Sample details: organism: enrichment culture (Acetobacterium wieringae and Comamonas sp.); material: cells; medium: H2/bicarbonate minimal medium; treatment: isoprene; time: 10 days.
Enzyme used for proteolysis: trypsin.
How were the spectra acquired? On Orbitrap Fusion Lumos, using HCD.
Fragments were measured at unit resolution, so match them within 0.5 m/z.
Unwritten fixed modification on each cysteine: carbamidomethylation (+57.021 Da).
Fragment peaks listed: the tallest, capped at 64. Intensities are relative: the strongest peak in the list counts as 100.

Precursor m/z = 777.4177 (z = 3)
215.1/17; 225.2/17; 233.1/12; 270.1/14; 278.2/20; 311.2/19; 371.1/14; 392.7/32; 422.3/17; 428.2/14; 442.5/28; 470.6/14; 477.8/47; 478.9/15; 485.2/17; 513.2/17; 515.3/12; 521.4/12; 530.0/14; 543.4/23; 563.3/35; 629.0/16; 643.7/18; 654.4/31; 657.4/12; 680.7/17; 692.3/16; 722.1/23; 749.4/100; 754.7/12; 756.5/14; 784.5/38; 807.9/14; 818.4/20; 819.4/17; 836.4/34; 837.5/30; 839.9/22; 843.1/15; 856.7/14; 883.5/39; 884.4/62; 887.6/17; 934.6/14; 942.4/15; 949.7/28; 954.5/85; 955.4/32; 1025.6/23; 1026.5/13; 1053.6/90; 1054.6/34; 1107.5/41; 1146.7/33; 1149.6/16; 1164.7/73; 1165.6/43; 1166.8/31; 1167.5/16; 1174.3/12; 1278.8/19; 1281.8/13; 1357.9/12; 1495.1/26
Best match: LRDQDGVVAVIGGTLSGETLAMK, probability 0.99
Mass error: +0.1 ppm | Matched intensity: 60% | Backbone bonds with an ion: 14 of 22 | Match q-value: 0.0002 | Measured neutral mass: 2329.231 Da | Residues the ladder does not order: L1-R2, D3-Q4, D5-V7, G13-T14, T19-A21, M22-K23
Ion assignments:
215.1/17 "?"; 225.2/17 "?"; 233.1/12 "?"; 270.1/14 "b2+"; 278.2/20 "y2+"; 311.2/19 "?"; 371.1/14 "?"; 392.7/32 "b7++"; 422.3/17 "?"; 428.2/14 "?"; 442.5/28 "b8++"; 470.6/14 "?"; 477.8/47 "b9++"; 478.9/15 "?"; 485.2/17 "?"; 513.2/17 "b4+"; 515.3/12 "?"; 521.4/12 "?"; 530.0/14 "?"; 543.4/23 "?"; 563.3/35 "y5+"; 629.0/16 "?"; 643.7/18 "?"; 654.4/31 "?"; 657.4/12 "a6+"; 680.7/17 "?"; 692.3/16 "y6+"; 722.1/23 "?"; 749.4/100 "y7+"; 754.7/12 "?"; 756.5/14 "a7+"; 784.5/38 "b7+"; 807.9/14 "?"; 818.4/20 "y8-H2O+"; 819.4/17 "?"; 836.4/34 "y8+"; 837.5/30 "?"; 839.9/22 "?"; 843.1/15 "y18-H2O++"; 856.7/14 "?"; 883.5/39 "b8+"; 884.4/62 "b18++"; 887.6/17 "?"; 934.6/14 "?"; 942.4/15 "?"; 949.7/28 "y9+"; 954.5/85 "b9+"; 955.4/32 "b9+ isotope"; 1025.6/23 "a10+"; 1026.5/13 "?"; 1053.6/90 "b10+"; 1054.6/34 "b10+ isotope"; 1107.5/41 "y11+"; 1146.7/33 "?"; 1149.6/16 "?"; 1164.7/73 "y12+"; 1165.6/43 "y12+ isotope"; 1166.8/31 "?"; 1167.5/16 "?"; 1174.3/12 "?"; 1278.8/19 "?"; 1281.8/13 "?"; 1357.9/12 "?"; 1495.1/26 "?"